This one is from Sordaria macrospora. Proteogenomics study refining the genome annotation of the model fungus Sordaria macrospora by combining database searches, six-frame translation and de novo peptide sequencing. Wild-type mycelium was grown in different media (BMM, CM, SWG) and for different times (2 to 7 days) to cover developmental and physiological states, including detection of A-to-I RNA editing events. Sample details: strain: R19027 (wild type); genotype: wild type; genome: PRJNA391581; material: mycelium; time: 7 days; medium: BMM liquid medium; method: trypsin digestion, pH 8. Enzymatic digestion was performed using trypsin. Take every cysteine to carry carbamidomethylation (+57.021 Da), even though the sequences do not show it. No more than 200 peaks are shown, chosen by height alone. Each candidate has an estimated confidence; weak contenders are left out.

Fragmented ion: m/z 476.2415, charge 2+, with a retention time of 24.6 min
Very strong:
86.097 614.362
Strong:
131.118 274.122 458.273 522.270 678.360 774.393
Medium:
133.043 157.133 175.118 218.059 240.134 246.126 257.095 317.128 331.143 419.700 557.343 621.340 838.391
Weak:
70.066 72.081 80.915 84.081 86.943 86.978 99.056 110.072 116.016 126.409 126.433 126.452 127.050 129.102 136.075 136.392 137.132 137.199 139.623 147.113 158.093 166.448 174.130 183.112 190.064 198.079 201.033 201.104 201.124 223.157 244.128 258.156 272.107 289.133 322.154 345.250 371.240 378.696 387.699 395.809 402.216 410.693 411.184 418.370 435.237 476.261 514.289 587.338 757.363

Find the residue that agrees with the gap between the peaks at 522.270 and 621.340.
The interval measures 99.070 and matches valine (V), residue mass 99.068.

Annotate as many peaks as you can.
imm. V 72.081; imm. L/I 86.097; imm. C(cam) 133.043; y1-NH3 158.093; y1 175.118; SI-H2O internal 183.112; CG-CO internal 190.064; SI internal 201.124; CG internal 218.059; GVS internal 244.128; a2 246.126; y2-CH4SO 258.156; b2 274.122; CGV internal 317.128; y2 322.154; b3 331.143; y3-CH4SO 371.240; y7-CH4SO(2+) 387.699; y7-H2O(2+) 410.693; y7-NH3(2+) 411.184; y7(2+) 419.700; y3 435.237; y4-CH4SO 458.273; y4 522.270; y5-CH4SO 557.343; y6-CH4SO 614.362; y5 621.340; y6 678.360; y7-CH4SO 774.393; y7 838.391

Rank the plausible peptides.
ICGVSIM[+15.9949]R
Confidence in the match: secure
Close rivals: n/a

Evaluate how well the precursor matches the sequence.
The error is +0.7 ppm relative to the theoretical m/z of 476.2412.

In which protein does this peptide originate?
uracil phosphoribosyltransferase (SMACR_07016, A0A8S8ZFL1), residues 106 to 113.

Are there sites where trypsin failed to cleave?
None present.

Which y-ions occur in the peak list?
y1, y2, y3, y4, y5, y6 and y7.